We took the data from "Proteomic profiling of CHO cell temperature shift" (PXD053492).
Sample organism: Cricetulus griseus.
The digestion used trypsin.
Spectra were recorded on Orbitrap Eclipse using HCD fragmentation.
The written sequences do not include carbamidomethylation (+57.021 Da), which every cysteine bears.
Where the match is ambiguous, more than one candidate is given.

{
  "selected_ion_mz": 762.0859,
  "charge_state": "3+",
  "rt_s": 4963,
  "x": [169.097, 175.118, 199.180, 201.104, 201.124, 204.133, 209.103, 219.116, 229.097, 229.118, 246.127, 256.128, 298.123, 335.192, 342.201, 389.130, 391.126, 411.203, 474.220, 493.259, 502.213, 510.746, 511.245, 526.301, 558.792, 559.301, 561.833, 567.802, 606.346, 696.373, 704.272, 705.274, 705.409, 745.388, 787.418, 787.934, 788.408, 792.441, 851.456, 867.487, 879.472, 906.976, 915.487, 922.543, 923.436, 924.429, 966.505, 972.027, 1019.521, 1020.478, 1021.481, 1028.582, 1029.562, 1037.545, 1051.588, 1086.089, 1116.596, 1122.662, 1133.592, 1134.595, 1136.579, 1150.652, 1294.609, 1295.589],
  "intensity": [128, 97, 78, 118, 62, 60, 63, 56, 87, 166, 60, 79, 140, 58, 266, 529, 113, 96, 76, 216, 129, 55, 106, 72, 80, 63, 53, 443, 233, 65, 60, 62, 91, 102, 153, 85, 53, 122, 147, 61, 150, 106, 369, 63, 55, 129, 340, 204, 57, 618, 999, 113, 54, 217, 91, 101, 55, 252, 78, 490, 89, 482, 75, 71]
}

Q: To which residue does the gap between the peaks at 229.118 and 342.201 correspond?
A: Between the peaks lies a gap of 113.083, matching leucine or isoleucine (L/I), for which the residue mass is 113.084.

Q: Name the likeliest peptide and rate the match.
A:
#1 LDLLQQRPSVPASSSVLGTTSK 0.99

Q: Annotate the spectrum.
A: int(PA) at 169.097, a(2) at 201.124, b(2) at 229.118, int(PAS) at 256.128, y(3) at 335.192, b(3) at 342.201, y(5) at 493.259, b(9)^2+ at 526.301, y(12)-18^2+ at 558.792, y(12)^2+ at 567.802, y(6) at 606.346, y(7) at 705.409, y(16)^2+ at 787.418, y(8) at 792.441, y(17)^2+ at 851.456, y(9) at 879.472, y(18)-17^2+ at 906.976, y(18)^2+ at 915.487, y(10) at 966.505, y(19)^2+ at 972.027, y(11)-18 at 1019.521, y(20)^2+ at 1028.582, y(11) at 1037.545, b(9) at 1051.588, y(21)^2+ at 1086.089, y(12)-18 at 1116.596, a(10) at 1122.662, y(12) at 1134.595, b(10) at 1150.652

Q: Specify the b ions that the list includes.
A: b2, b3, b9 and b10.

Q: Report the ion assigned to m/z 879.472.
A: The peak at m/z 879.472 is the ion y(9), which here means the last 9 residues (SSVLGTTSK), charge 1+.